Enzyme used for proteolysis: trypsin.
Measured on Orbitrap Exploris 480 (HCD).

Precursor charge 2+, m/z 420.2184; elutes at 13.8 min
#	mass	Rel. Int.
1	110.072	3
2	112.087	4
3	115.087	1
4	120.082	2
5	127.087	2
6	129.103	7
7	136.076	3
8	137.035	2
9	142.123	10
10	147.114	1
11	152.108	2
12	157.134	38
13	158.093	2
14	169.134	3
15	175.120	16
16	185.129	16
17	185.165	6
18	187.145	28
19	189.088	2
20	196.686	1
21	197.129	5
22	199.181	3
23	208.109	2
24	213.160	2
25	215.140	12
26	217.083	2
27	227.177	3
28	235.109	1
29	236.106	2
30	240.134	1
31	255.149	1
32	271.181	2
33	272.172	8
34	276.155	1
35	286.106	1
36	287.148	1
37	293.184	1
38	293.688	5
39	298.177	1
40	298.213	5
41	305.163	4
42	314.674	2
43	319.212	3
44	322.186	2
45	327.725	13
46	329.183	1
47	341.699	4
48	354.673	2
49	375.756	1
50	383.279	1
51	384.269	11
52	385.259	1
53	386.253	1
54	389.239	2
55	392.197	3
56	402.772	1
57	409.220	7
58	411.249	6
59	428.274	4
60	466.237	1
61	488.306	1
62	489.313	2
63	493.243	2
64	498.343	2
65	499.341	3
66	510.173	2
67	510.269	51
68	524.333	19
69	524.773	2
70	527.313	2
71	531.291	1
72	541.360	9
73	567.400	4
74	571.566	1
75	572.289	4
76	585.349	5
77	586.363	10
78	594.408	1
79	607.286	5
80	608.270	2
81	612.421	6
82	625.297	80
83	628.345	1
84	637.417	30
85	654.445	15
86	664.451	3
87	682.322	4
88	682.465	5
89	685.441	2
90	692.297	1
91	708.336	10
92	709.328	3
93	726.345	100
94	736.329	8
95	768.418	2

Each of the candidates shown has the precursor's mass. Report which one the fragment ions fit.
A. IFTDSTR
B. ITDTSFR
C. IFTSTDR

Candidate B: ITDTSFR. The matched b and y ions number 2 for A, 7 for B and 2 for C.

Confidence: 99%
Fragment assignments:
m/z 175.120: y1
m/z 322.186: y2
m/z 409.220: y3
m/z 510.269: y4
m/z 625.297: y5
m/z 726.345: y6
m/z 215.140: b2
m/z 158.093: y1-NH3
m/z 305.163: y2-NH3
m/z 392.197: y3-NH3
m/z 493.243: y4-NH3
m/z 607.286: y5-H2O
m/z 608.270: y5-NH3
m/z 708.336: y6-H2O
m/z 354.673: y6-H2O^2
m/z 197.129: b2-H2O
m/z 187.145: a2
m/z 189.088: internal-TS
m/z 217.083: internal-TD
m/z 235.109: internal-SF
m/z 112.087: immonium R-NH3
m/z 120.082: immonium F
Likely co-fragmented peptide: AILLRPR, charge 2, m/z 419.79; its peaks: b2 185.129, y2 272.172, b3 298.213, y3 428.274, y4 541.360, b5 567.400, y5 654.445, b6 664.451